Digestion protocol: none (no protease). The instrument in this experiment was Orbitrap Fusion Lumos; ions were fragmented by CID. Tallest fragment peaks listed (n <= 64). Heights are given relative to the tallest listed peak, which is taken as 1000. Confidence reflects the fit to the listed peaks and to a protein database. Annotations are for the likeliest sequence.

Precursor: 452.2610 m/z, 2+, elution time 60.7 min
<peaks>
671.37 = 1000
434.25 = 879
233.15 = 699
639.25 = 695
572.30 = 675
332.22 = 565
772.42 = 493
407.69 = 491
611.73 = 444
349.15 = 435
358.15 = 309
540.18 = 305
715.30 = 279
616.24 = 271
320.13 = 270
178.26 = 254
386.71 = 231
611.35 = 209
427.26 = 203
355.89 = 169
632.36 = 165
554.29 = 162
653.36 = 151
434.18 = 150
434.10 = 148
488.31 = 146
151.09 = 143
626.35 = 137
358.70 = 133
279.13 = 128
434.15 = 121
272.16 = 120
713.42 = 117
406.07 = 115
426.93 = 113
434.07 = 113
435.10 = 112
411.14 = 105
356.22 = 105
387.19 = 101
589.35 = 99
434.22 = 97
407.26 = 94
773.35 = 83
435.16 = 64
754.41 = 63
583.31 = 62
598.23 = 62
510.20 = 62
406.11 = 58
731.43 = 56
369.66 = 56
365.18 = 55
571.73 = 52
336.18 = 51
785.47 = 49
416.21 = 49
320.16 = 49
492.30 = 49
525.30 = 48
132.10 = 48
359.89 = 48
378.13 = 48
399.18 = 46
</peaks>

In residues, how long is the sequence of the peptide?
It contains 10 residues.

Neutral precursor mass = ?
The m/z less the proton mass (1.00728), all multiplied by 2, is 902.507 Da.

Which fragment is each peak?
671.37	b8
233.15	y2
572.30	b7
332.22	y3
772.42	b9
632.36	y7
554.29	b7-H2O
653.36	b8-H2O
488.31	y5
272.16	b3
713.42	y8-H2O
754.41	b9-H2O
731.43	y8
416.21	b5
132.10	y1

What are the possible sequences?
{"TAVGSGVVTL": "99%"}

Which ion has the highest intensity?
m/z: 671.37 | Ion: b8 | Description: the first 8 residues (TAVGSGVV), charge 1+

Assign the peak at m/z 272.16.
The ion b3 accounts for m/z 272.16: the first 3 residues (TAV), charge 1+.

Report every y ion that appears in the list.
y1, y2, y3, y5, y7 and y8.